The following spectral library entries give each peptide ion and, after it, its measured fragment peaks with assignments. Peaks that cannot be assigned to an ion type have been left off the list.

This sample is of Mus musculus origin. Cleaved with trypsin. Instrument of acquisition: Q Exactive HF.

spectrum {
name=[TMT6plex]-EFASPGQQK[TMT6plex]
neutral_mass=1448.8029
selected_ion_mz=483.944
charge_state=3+
101.072; 21 (immonium Q)
120.081; 6 (immonium F)
155.082; 16 (internal-PG)
186.087; 5 (internal-GQ)
230.171; 73 (whole tag)
283.141; 12 (internal-PGQ)
331.218; 16 (a1)
359.213; 56 (b1)
376.276; 100 (y1)
478.287; 18 (a2)
486.328; 6 (y2-H2O)
487.309; 31 (y2-NH3)
504.335; 45 (y2)
506.282; 72 (b2)
549.324; 22 (a3)
577.320; 71 (b3)
632.398; 6 (y3)
636.357; 29 (a4)
646.341; 30 (b4-H2O)
664.352; 52 (b4)
672.389; 21 (y4-NH3)
689.416; 19 (y4)
818.425; 5 (b6)
}
How sure: 99%

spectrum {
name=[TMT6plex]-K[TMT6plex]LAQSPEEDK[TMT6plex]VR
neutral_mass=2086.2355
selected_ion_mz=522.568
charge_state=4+
102.056; 6 (immonium E)
158.093; 10 (y1-NH3)
175.119; 45 (y1)
230.171; 100 (whole tag)
294.218; 12 (b1++)
316.226; 12 (y3++)
350.760; 7 (b2++)
386.279; 8 (b3++)
450.308; 14 (b4++)
493.825; 10 (b5++)
551.310; 6 (y7++)
602.335; 31 (internal-EDK[TMT6plex])
728.908; 6 (b9++)
}
How sure: 99%